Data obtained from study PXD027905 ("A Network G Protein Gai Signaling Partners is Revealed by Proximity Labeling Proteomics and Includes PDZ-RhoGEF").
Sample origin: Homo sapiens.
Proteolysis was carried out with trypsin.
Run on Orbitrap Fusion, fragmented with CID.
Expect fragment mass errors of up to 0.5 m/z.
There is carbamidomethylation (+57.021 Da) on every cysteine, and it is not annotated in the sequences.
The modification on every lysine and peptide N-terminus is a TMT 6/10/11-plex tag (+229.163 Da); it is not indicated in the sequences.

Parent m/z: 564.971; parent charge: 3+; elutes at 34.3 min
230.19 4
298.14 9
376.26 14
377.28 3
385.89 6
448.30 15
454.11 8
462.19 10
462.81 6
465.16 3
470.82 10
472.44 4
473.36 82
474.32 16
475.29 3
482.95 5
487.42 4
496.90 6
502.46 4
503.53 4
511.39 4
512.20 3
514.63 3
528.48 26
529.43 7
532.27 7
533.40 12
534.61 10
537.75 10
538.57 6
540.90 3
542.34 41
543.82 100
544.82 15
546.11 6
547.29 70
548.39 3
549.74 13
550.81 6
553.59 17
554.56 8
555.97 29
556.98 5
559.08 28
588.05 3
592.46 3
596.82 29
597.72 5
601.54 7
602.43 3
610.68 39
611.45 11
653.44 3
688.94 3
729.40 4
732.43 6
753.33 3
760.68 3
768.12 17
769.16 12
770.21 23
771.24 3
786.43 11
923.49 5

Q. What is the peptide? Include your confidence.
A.
#1 SAVNQGHCHPK (confidence 0.99)

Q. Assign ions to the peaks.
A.
376.26 → y1
377.28 → y1 isotope
462.19 → b7++
473.36 → y2
474.32 → y2 isotope
482.95 → y6++
487.42 → b3
533.40 → b8-H2O++
542.34 → b8++
559.08 → prec-H2O+++
610.68 → b9++
653.44 → y9++
688.94 → y10++
729.40 → b5
786.43 → b6
923.49 → b7